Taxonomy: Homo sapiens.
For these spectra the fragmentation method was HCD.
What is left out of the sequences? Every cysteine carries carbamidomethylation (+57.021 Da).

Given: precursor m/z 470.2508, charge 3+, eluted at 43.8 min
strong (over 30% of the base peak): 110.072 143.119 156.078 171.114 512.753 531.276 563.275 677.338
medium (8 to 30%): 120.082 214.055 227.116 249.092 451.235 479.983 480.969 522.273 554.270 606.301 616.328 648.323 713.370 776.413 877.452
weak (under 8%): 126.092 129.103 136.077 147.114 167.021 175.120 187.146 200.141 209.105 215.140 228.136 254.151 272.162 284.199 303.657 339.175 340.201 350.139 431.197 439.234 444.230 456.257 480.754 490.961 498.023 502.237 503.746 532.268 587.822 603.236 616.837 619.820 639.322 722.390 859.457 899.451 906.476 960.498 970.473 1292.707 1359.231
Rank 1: LGITM(ox)TVAHELAH (confidence 99%)
Formula: C61H101N17O19S; Precursor error: +8.9 ppm; Intensity explained: 76%; From protein: Endoplasmic reticulum aminopeptidase 1 (ERAP1, Q9NZ08); Protein positions: 345-357; Species: Homo sapiens; Residues the ladder does not order: H9-E10
Labelled peaks:
mz,ion
156.08,y1
227.12,y2
340.20,y3
606.30,y5
303.66,y5^2
677.34,y6
339.18,y6^2
776.41,y7
877.45,y8
439.23,y8^2
512.75,y9^2
563.28,y10^2
619.82,y11^2
648.32,y12^2
171.11,b2
284.20,b3
209.11,y2-18
451.24,y4-18
859.46,y8-18
960.50,y9-64
480.75,y9-64^2
503.75,y9-18^2
531.28,y10-64^2
554.27,y10-18^2
587.82,y11-64^2
616.33,y12-64^2
639.32,y12-18^2
143.12,a2
187.15,internal IT-28
215.14,internal IT
249.09,internal TM(ox)
254.15,internal GIT-18
272.16,internal GIT
350.14,internal TM(ox)T
110.07,immonium H